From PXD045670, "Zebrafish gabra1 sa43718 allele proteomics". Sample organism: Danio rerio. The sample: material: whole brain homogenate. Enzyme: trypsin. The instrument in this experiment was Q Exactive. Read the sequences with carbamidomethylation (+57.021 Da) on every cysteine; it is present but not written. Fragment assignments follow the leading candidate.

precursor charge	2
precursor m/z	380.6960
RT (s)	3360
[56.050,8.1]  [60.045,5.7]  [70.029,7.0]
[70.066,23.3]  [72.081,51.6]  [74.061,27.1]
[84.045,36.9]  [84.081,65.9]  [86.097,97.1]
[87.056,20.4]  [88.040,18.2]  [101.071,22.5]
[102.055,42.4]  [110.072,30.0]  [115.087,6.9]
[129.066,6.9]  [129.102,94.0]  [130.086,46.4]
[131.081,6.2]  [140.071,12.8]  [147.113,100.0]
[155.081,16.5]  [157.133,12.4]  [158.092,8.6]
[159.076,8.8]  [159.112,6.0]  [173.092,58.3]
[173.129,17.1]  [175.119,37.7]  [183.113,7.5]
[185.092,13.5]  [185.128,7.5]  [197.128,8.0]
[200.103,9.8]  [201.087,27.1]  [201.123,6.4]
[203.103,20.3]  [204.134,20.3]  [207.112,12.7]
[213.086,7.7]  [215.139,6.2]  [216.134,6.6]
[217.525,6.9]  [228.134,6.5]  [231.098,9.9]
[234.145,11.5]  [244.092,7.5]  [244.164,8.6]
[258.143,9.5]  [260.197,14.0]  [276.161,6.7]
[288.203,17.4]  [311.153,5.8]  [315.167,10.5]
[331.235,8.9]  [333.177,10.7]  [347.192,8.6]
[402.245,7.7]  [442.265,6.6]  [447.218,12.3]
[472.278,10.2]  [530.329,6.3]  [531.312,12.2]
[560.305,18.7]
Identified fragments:
- 147.113: y1
- 204.134: y2
- 333.177: y3
- 447.218: y4
- 560.305: y5
- 201.087: b2
- 129.102: y1-H2O
- 130.086: y1-NH3
- 315.167: y3-H2O
- 173.092: a2
- 84.045: immonium E-H2O
- 84.081: immonium K-NH3
- 86.097: immonium L/I
- 87.056: immonium N
- 102.055: immonium E
Leading candidate: AELNEGK (prob. 95%)
Theoretical neutral mass: 759.3763 Da | Mass error: +1.5 ppm | Intensity explained: 52% | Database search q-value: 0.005 | Observed mass: 759.377 Da